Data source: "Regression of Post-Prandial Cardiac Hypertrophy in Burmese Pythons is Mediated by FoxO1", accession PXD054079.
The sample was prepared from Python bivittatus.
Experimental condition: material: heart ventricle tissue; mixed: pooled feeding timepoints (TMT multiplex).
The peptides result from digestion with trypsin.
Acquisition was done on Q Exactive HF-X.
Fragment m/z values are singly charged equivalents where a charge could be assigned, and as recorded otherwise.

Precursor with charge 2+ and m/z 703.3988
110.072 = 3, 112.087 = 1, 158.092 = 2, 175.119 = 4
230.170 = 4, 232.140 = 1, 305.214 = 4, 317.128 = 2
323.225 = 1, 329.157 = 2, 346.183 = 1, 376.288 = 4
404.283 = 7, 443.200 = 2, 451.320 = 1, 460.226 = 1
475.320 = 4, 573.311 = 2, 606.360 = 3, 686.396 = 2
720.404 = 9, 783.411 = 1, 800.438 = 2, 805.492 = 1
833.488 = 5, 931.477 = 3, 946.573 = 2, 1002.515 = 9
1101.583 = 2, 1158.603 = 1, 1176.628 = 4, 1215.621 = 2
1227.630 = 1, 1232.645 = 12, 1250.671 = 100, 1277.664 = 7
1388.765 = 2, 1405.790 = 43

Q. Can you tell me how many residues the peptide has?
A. Residue count: 10.

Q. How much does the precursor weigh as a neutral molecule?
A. 1404.783 Da, found by subtracting 1.00728 from the m/z and multiplying the difference by 2.

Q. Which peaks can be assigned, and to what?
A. y1 (175.119) | y2 (232.140) | y3 (346.183) | y4 (460.226) | y5 (573.311) | y6 (686.396) | y7 (800.438) | y8 (931.477) | y9 (1002.515) | b1 (404.283) | b2 (475.320) | b3 (606.360) | b4 (720.404) | b5 (833.488) | b6 (946.573) | y1-NH3 (158.092) | y3-NH3 (329.157) | y4-NH3 (443.200) | y7-NH3 (783.411) | a1 (376.288) | a5 (805.492) | precursor (1405.790) | internal AMN (317.128) | immonium R-NH3 (112.087) | intact tag (305.214)

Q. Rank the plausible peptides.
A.
#1 [TMTpro]-VAMNILNNGR: near certain

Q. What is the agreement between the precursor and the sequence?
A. Expected m/z 703.3989; deviation -0.1 ppm.

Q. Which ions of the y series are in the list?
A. y1, y2, y3, y4, y5, y6, y7, y8 and y9.

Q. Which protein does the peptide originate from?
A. Very long-chain specific acyl-CoA dehydrogenase, mitochondrial (ACADVL, A0A9F2RBI8), residues 345 to 354.